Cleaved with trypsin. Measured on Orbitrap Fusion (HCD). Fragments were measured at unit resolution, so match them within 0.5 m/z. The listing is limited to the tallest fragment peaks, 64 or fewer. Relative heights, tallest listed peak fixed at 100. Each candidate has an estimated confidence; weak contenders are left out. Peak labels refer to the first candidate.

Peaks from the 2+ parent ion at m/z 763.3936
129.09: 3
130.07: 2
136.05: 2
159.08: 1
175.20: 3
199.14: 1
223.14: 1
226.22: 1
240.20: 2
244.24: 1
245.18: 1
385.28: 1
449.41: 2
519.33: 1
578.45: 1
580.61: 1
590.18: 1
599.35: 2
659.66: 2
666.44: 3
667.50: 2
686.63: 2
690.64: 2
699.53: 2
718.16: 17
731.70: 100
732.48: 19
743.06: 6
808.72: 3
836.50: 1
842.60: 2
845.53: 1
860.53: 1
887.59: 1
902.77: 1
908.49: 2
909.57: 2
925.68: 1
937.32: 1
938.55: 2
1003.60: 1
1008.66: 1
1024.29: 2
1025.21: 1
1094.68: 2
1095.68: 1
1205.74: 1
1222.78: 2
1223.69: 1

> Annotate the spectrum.
y1 = 175.20, y6 = 666.44, y8 = 908.49, y11 = 1222.78, b6 = 731.70, b7 = 860.53, y8 isotope = 909.57, y11 isotope = 1223.69

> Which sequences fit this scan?
M(+15.99)RQSVLEGLSFSR (prob. 99%)

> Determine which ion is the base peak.
m/z 731.70 is identified as b6, representing the first 6 residues (MRQSVL), charge 1+.

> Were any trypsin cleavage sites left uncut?
The chain stayed uncut after R2, which makes 1.

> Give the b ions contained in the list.
b6 and b7.